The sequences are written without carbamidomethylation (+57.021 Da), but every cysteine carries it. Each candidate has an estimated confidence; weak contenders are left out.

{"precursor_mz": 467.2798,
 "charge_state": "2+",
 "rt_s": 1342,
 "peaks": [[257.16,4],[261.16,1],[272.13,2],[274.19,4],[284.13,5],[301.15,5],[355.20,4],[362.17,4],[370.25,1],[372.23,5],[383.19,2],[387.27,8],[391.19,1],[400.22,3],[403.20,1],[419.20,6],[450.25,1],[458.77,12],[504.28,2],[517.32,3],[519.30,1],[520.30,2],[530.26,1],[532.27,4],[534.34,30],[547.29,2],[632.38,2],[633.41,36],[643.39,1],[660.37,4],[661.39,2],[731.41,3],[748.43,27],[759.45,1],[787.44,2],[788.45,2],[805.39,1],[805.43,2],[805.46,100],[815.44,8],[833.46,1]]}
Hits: {"KGDVFIVR": 0.99}
Theoretical neutral mass: 932.5444 Da
Precursor mass error: +0.7 ppm
Bond coverage: 7 of 7
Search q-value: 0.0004
Order taken from the database: none
Explained peaks: 274.19 -> y2; 387.27 -> y3; 534.34 -> y4; 633.41 -> y5; 748.43 -> y6; 805.46 -> y7; 301.15 -> b3; 400.22 -> b4; 547.29 -> b5; 660.37 -> b6; 759.45 -> b7; 257.16 -> y2-NH3; 370.25 -> y3-NH3; 517.32 -> y4-NH3; 731.41 -> y6-NH3; 787.44 -> y7-H2O; 284.13 -> b3-NH3; 383.19 -> b4-NH3; 530.26 -> b5-NH3; 372.23 -> a4; 519.30 -> a5; 632.38 -> a6; 458.77 -> prec-NH3 2+; 261.16 -> int(FI); 272.13 -> int(GDV); 362.17 -> int(DVF); 419.20 -> int(GDVF)

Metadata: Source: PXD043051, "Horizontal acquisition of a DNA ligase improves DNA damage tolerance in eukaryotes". The sample was obtained from Adineta vaga. Experimental condition: material: whole animal soluble protein extract. The protease here was trypsin. Mass spectrometer used: timsTOF Pro.